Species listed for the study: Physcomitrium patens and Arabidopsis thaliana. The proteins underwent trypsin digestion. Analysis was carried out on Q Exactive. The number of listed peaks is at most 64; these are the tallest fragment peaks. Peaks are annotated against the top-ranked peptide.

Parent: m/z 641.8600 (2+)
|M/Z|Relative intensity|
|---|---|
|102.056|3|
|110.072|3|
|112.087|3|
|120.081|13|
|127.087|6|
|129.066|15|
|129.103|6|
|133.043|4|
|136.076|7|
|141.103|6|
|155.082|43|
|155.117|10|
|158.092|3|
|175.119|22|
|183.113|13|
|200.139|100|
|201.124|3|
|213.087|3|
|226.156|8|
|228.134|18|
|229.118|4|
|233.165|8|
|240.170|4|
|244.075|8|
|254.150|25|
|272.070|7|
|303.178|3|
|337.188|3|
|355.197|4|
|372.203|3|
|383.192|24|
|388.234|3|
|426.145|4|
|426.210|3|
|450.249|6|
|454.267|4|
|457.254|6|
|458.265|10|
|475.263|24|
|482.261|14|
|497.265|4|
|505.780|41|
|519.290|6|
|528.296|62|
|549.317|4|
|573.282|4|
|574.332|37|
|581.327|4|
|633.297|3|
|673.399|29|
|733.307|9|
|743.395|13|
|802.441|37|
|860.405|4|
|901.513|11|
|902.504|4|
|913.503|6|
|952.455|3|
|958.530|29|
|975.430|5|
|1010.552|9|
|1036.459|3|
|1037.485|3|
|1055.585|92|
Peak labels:
- 175.119: y1
- 388.234: y3
- 475.263: y4
- 574.332: y5
- 673.399: y6
- 802.441: y7
- 901.513: y8
- 958.530: y9
- 1055.585: y10
- 528.296: y10 2+
- 228.134: b2
- 158.092: y1-NH3
- 457.254: y4-H2O
- 519.290: y10-H2O 2+
- 200.139: a2
- 127.087: int(PG-CO)
- 155.082: int(PG)
- 201.124: int(VE-CO)
- 229.118: int(VE)
- 254.150: int(PGV)
- 383.192: int(PGVE)
- 482.261: int(PGVEV)
- 581.327: int(PGVEVV)
- 102.056: imm E
- 112.087: imm R-NH3
Candidates, best first:
1. NIPGVEVVSVNR (prob. 0.99)
Formula: C55H95N17O18; Monoisotopic mass: 1281.7041 Da; Mass error: +1.0 ppm; Cleavages seen: 9 of 11; Order not shown by the fragments: N1-I2, V10-N11